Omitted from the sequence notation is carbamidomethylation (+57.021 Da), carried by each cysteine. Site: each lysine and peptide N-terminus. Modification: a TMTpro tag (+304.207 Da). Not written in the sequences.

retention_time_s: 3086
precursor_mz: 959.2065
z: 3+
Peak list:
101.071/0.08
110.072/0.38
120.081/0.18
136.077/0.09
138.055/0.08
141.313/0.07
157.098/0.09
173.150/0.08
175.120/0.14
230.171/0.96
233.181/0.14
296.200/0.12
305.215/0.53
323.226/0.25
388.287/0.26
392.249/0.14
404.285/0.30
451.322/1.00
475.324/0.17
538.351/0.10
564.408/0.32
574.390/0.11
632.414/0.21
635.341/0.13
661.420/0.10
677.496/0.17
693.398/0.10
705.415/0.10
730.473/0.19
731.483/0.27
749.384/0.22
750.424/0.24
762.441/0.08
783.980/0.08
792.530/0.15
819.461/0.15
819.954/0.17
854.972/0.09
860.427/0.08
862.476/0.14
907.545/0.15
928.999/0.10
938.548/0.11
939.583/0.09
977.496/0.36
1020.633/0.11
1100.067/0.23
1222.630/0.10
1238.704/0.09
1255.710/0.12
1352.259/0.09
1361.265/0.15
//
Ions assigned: 451.322 [y1+], 564.408 [y2+], 677.496 [y3+], 792.530 [y4+], 907.545 [y5+], 1020.633 [y6+], 1238.704 [y8+], 392.249 [b1+], 635.341 [b3+], 749.384 [b4+], 862.476 [b5+], 977.496 [b6+], 705.415 [b7++], 819.461 [b9++], 1100.067 [b14++], 305.215 [cleaved tag]
Potential peptides:
  SNENLDKIDMSLDDIIK (0.99)
Precursor mass error: +5.1 ppm | Intensity explained: 40% | Bond coverage: 13 of 16 | Source protein: UAP56-interacting factor (Fyttd1, Q91Z49) | Protein positions: 23-39 | Order not fixed by the main ion series: N2-E3, I8-D9, M10-S11

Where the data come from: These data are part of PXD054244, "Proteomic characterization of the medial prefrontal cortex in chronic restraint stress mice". Material from Mus musculus was analysed. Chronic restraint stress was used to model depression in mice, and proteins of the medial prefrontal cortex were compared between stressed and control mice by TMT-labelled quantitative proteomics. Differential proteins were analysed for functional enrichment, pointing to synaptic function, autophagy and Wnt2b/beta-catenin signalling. Sample conditions: material: medial prefrontal cortex. Enzyme used for proteolysis: trypsin. Measured on Orbitrap Fusion Lumos.